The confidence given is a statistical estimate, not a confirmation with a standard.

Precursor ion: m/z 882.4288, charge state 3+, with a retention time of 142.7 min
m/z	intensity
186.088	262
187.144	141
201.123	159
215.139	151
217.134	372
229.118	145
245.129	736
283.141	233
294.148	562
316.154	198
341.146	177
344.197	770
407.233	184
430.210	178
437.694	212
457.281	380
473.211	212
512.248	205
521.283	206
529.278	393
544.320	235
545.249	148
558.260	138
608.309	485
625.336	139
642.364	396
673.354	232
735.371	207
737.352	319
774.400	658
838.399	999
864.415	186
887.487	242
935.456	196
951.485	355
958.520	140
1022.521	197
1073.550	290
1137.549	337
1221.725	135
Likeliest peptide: NAPFVIYDEATSSLDAITESNIM(ox)K
Probability correct: 99%
Chemical formula: C115H181N27O42S
Monoisotopic mass: 2644.2578 Da
Error: +2.6 ppm
Share of listed intensity explained: 83%
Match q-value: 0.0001
Precursor neutral mass: 2644.265 Da
Fragment assignments:
186.088	262	b2
187.144	141	int(IT-28)
201.123	159	int(SL)
215.139	151	int(IT)
217.134	372	int(PF-28)
229.118	145	int(LD)
245.129	736	int(PF)
283.141	233	b3
294.148	562	y2
316.154	198	n/a
341.146	177	n/a
344.197	770	int(PFV)
407.233	184	y3
430.210	178	b4
437.694	212	n/a
457.281	380	y4-64
473.211	212	n/a
512.248	205	b5-17
521.283	206	n/a
529.278	393	b5
544.320	235	n/a
545.249	148	n/a
558.260	138	n/a
608.309	485	y5
625.336	139	b6-17
642.364	396	b6
673.354	232	y6-64
735.371	207	int(PFVIYD)
737.352	319	y6
774.400	658	y7-64
838.399	999	y7
864.415	186	n/a
887.487	242	y8-64
935.456	196	n/a
951.485	355	y8
958.520	140	y9-64
1022.521	197	y9
1073.550	290	y10-64
1137.549	337	y10
1221.725	135	n/a

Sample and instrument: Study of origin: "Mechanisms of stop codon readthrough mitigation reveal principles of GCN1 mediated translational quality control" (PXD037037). Organisms in this study: Caenorhabditis elegans and Homo sapiens. Proteolysis was carried out with trypsin. These are HCD spectra acquired on Q Exactive HF.